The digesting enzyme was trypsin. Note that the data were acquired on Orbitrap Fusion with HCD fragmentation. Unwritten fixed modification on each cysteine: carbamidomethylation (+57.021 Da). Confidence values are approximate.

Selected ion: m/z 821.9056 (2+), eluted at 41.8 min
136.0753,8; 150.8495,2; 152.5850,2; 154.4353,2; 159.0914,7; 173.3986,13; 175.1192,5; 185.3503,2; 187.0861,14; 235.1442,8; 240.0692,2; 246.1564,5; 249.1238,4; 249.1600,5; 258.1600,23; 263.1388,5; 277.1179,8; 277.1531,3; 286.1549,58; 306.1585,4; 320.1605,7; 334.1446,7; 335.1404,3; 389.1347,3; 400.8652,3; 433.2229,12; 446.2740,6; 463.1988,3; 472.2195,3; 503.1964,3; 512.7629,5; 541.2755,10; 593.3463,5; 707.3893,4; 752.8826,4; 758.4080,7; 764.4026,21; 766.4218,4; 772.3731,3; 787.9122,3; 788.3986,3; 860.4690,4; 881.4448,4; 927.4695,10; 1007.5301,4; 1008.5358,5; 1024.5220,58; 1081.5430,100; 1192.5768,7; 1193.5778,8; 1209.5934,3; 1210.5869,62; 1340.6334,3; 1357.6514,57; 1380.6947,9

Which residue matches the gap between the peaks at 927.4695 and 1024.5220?
The interval measures 97.0525 and matches proline (P), residue mass 97.0528.

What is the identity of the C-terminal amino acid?
Arginine, written R.

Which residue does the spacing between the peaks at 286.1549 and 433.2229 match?
Gap: 147.0680 | Match: phenylalanine (F) | Residue mass: 147.0684

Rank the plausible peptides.
1. VWFEGPYGNFTVAR | 99%

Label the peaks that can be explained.
136.0753 → Imm-Y
159.0914 → Imm-W
175.1192 → y1
246.1564 → y2
249.1238 → internal-FT
258.1600 → a2
277.1179 → internal-FE
286.1549 → b2
433.2229 → b3
446.2740 → y4
463.1988 → internal-WFE
512.7629 → y9^2
541.2755 → y10^2
593.3463 → y5
707.3893 → y6
764.4026 → y7
772.3731 → y13^2
927.4695 → y8
1024.5220 → y9
1081.5430 → y10
1192.5768 → y11-H2O
1193.5778 → y11-H2O 13C
1210.5869 → y11
1340.6334 → y12-NH3
1357.6514 → y12

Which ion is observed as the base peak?
m/z: 1081.5430 | Ion: y10 | Description: the last 10 residues (GPYGNFTVAR), charge 1+